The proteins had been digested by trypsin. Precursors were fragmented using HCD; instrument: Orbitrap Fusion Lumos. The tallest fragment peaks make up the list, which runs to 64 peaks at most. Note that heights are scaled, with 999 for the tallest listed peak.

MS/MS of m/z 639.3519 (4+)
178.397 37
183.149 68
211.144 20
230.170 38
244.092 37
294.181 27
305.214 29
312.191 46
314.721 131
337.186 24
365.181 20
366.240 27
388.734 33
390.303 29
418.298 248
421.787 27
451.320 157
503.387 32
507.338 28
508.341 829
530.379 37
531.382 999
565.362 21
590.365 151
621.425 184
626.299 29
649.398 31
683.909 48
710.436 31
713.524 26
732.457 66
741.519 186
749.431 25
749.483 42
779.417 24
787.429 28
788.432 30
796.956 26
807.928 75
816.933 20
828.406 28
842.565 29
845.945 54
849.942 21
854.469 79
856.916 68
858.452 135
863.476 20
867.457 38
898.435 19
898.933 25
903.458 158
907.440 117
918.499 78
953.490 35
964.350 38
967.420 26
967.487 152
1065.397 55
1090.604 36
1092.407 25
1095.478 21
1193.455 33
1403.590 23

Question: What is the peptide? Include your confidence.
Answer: [+304.2071]-LIPITGGNARS[+79.9663]PEDQLGK[+304.2071] (prob. 99%)

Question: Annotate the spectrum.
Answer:
183.149: int. IP-CO
211.144: int. IP
244.092: int. DQ
294.181: int. PIT-H2O
305.214: tag ion
312.191: int. PIT
390.303: a1
418.298: b1
451.320: y1
503.387: a2
508.341: y2
531.382: b2
621.425: y3
649.398: b10++
683.909: b11-H3PO4++
713.524: a4
732.457: y4-NH3
741.519: b4
749.483: y4
779.417: y12-H3PO4++
796.956: b13-H3PO4++
807.928: y13-H3PO4++
828.406: y12++
842.565: b5
845.945: b13++
854.469: b14-H3PO4++
856.916: y13++
858.452: y14-H3PO4++
898.435: y14-H2O++
898.933: y14-NH3++
903.458: b14++
907.440: y14++
918.499: b15-H3PO4++
967.487: b15++
1090.604: y7

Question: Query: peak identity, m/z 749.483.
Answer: m/z 749.483 is identified as y4, representing the last 4 residues (QLGK), charge 1+.

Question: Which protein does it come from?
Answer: Protein TASOR (TASOR, Q9UK61), residues 917 to 934.

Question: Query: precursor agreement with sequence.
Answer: The m/z calculates to 639.3526, so the error is -1.1 ppm.

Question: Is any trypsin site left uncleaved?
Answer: Uncut after R10; total 1.